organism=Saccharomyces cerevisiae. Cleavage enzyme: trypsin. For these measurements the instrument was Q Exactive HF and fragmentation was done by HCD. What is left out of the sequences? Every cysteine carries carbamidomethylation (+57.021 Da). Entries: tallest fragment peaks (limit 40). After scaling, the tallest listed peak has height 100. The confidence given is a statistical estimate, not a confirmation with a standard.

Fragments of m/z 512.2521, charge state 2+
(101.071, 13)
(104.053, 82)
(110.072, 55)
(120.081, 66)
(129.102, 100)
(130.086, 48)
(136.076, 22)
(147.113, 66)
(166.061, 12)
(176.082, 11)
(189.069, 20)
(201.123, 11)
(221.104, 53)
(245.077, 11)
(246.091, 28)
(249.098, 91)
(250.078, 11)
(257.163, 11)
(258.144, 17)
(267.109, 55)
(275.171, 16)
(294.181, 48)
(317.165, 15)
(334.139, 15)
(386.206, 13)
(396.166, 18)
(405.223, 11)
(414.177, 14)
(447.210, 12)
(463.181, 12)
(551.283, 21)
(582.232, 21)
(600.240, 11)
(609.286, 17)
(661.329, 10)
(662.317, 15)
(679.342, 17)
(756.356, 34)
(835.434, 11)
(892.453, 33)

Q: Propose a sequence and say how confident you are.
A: MGGVQFEQK
Posterior probability: 99%
Next best: none

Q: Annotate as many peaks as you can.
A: 101.071 = imm. Q; 104.053 = imm. M; 120.081 = imm. F; 129.102 = y1-H2O; 130.086 = y1-NH3; 147.113 = y1; 189.069 = b2; 246.091 = b3; 257.163 = y2-H2O; 258.144 = y2-NH3; 275.171 = y2; 386.206 = y3-H2O; 551.283 = y4; 661.329 = y5-H2O; 662.317 = y5-NH3; 679.342 = y5; 835.434 = y7; 892.453 = y8

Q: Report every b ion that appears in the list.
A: b2 and b3.

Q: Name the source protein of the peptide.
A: Serine/threonine-protein phosphatase T (PPT1, P53043), residues 438 to 446.

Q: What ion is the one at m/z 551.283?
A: The ion y4 accounts for m/z 551.283: the last 4 residues (FEQK), charge 1+.